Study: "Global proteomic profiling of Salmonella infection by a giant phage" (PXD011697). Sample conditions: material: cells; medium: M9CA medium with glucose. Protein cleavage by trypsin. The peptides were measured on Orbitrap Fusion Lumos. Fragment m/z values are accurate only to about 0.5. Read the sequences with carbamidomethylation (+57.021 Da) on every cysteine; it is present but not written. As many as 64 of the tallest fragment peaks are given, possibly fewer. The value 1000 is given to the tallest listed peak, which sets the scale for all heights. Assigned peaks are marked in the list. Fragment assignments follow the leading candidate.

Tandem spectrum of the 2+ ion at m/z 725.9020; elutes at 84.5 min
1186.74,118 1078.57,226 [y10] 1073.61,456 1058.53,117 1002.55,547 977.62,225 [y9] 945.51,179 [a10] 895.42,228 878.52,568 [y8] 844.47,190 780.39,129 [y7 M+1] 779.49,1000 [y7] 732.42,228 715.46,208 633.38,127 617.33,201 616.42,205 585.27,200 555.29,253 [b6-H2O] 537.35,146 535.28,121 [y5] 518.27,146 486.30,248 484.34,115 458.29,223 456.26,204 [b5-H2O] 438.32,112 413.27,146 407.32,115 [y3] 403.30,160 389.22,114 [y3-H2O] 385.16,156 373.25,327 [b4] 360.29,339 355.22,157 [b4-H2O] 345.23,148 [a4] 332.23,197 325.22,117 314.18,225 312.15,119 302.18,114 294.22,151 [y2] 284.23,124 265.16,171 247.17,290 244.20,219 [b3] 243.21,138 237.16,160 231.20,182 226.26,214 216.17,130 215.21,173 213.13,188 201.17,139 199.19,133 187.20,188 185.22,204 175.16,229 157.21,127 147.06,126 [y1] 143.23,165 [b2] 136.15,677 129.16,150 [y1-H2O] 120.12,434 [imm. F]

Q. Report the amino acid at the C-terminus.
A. K, that is, lysine.

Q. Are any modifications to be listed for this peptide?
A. Negative.

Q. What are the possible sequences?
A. AATETVVPFGAIFK [confident]

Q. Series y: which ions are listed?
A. y1, y2, y3, y5, y7, y8, y9 and y10.